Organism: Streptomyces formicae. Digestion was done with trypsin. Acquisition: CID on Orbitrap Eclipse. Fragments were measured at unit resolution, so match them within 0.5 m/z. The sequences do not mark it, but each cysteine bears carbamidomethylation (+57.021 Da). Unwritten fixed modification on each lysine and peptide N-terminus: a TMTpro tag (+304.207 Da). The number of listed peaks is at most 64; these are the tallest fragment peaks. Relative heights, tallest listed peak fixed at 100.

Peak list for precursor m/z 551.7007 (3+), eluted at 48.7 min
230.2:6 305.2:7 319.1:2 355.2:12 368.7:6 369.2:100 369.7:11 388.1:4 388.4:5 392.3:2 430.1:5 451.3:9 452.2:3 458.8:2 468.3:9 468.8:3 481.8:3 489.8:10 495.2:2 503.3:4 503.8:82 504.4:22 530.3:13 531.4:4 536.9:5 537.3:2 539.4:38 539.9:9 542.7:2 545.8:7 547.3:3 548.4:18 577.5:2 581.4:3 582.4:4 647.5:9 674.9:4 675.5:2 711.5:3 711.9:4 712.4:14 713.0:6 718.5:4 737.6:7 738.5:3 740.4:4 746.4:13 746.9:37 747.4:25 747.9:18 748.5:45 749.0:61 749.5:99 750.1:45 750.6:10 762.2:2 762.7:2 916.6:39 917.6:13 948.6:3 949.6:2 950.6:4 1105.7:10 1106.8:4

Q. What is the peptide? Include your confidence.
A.
1. KPTAVPK (99%)

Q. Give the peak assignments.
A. {"b1++": 369.2, "b4++": 503.8, "y6": 916.6, "y2": 548.4, "y2-H2O": 530.3, "y6 iso1": 917.6, "b5": 1105.7, "b3++": 468.3, "y3": 647.5, "y1": 451.3, "b1": 737.6, "y4": 718.5, "b5 iso1": 1106.8, "b1 iso1": 738.5, "y1 iso1": 452.2, "y6++": 458.8}

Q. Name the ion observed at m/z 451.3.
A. m/z 451.3 corresponds to y1, i.e. the last residue (K), charge 1+.